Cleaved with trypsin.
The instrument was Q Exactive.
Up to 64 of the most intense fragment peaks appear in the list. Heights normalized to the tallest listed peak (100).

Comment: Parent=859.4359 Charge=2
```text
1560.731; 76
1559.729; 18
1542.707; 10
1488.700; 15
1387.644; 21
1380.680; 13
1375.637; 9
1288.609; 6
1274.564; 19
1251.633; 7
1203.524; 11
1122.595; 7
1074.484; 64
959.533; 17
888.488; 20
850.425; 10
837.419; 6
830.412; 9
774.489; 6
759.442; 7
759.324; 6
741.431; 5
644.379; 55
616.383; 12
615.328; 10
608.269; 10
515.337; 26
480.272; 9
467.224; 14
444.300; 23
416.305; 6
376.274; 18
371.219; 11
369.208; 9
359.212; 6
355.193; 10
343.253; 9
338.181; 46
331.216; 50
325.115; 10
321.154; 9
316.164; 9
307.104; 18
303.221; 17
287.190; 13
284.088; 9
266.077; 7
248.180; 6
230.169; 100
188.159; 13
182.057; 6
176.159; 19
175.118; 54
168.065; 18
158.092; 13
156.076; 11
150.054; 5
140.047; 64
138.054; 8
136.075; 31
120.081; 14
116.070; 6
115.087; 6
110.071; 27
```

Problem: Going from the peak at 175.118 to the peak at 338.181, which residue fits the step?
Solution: That is a gap of 163.063, so it matches tyrosine (Y) (residue mass 163.063).

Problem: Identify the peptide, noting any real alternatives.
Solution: [+229.1629]-TIAEPFAYEEYR, 0.99

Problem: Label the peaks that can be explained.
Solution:
| m/z | ion |
|---|---|
| 175.118 | y1 |
| 338.181 | y2 |
| 467.224 | y3 |
| 759.324 | y5 |
| 1074.484 | y8 |
| 1203.524 | y9 |
| 1274.564 | y10 |
| 1387.644 | y11 |
| 331.216 | b1 |
| 444.300 | b2 |
| 515.337 | b3 |
| 644.379 | b4 |
| 741.431 | b5 |
| 959.533 | b7 |
| 1122.595 | b8 |
| 1251.633 | b9 |
| 1380.680 | b10 |
| 158.092 | y1-NH3 |
| 321.154 | y2-NH3 |
| 303.221 | a1 |
| 416.305 | a2 |
| 616.383 | a4 |
| 850.425 | p-H2O²⁺ |
| 316.164 | int. PFA |
| 608.269 | int. PFAYE |
| 120.081 | imm F |
| 136.075 | imm Y |
| 230.169 | intact tag |

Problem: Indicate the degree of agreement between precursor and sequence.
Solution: Compared with the calculated m/z (859.4354), the error amounts to +0.6 ppm.

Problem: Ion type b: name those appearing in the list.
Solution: b1, b2, b3, b4, b5, b7, b8, b9 and b10.

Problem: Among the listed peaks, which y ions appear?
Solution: y1, y2, y3, y5, y8, y9, y10 and y11.

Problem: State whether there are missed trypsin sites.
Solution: No missed cleavages.